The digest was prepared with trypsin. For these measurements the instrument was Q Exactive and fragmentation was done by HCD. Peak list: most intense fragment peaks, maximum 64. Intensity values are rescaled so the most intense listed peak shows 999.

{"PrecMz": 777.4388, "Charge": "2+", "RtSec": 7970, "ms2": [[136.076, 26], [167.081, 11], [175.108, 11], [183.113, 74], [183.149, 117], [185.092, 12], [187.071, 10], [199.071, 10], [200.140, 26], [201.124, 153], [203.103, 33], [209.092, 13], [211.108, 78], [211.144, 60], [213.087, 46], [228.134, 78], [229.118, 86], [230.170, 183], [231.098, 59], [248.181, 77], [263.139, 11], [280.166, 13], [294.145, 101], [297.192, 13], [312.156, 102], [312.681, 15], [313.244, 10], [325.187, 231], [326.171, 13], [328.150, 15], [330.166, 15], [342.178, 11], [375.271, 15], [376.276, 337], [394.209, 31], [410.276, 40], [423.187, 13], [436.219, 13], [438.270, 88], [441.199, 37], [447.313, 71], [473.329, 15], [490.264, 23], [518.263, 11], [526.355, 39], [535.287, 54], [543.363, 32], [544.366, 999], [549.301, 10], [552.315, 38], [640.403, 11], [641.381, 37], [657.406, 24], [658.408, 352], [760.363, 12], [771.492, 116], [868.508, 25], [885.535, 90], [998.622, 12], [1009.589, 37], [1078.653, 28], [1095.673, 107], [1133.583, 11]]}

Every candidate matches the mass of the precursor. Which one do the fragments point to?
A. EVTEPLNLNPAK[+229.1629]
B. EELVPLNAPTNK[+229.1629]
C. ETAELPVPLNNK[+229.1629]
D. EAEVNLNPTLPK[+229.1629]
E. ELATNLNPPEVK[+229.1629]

A fits best.

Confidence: 99%
Fragment ions: 183.149 = internal PL-CO | 200.140 = internal LN-CO | 201.124 = a2 | 203.103 = internal TE-CO | 211.108 = b2-H2O | 211.144 = internal PL | 213.087 = internal TE-H2O | 228.134 = internal LN | 229.118 = b2 | 230.170 = intact tag | 231.098 = internal TE | 312.156 = b3-H2O | 325.187 = internal PLN | 328.150 = internal TEP | 330.166 = b3 | 342.178 = internal NLN | 376.276 = y1 | 438.270 = internal PLNL | 441.199 = b4-H2O | 447.313 = y2 | 526.355 = y3-H2O | 544.366 = y3 | 552.315 = internal PLNLN | 640.403 = y4-H2O | 641.381 = y4-NH3 | 658.408 = y4 | 771.492 = y5 | 868.508 = y6-NH3 | 885.535 = y6 | 998.622 = y7 | 1078.653 = y8-NH3 | 1095.673 = y8